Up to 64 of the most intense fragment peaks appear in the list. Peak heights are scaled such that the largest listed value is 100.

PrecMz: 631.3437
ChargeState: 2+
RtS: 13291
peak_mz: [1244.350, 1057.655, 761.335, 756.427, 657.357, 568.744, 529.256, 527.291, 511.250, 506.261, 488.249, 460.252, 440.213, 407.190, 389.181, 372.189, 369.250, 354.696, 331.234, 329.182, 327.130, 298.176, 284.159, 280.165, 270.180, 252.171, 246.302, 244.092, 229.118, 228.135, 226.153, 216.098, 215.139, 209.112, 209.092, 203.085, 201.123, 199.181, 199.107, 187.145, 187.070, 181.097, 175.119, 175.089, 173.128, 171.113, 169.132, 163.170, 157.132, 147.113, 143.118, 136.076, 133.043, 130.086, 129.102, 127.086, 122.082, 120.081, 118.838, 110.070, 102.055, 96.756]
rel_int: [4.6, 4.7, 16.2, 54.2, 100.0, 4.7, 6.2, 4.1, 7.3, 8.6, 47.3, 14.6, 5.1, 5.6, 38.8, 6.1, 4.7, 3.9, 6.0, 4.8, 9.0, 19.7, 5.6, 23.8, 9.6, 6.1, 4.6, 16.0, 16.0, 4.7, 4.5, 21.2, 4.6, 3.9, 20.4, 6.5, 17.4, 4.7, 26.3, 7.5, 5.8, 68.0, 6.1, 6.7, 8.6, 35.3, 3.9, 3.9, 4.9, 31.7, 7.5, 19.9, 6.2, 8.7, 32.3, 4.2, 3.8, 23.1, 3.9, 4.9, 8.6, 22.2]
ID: [Gln->pyro-Glu]-QPPTVVPGGDLAK
Confidence: secure
Modified residues: cyclisation to pyroglutamate on the N-terminus
Molecular formula: C57H92N14O18
Precursor mass error: +1.1 ppm
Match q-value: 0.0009
Precursor neutral mass: 1260.673 Da
Residues the ladder does not order: Q1-P2, P3-T4, P7-D10, L11-A12
Assigned peaks:
- y1, 147.113
- y3, 331.234
- y7, 657.357
- y7++, 329.182
- y8, 756.427
- b2, 209.092
- b4, 407.190
- b5, 506.261
- y1-H2O, 129.102
- y1-NH3, 130.086
- y2-NH3, 201.123
- b4-H2O, 389.181
- b5-H2O, 488.249
- a2, 181.097
- internal PT-CO, 171.113
- internal PT, 199.107
- internal DL, 229.118
- internal PTV-H2O, 280.165
- internal PTV, 298.176
- internal PGGD, 327.130
- internal PGGDL, 440.213
- internal PGGDLA, 511.250

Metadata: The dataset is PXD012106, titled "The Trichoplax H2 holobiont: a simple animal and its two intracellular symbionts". Organism(s): Trichoplax sp. H2. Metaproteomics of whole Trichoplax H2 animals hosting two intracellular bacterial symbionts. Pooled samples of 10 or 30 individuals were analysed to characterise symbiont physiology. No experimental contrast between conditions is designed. Experimental condition: material: whole animals. The protein sample was treated with trypsin for digestion. Precursors were fragmented using HCD; instrument: Q Exactive.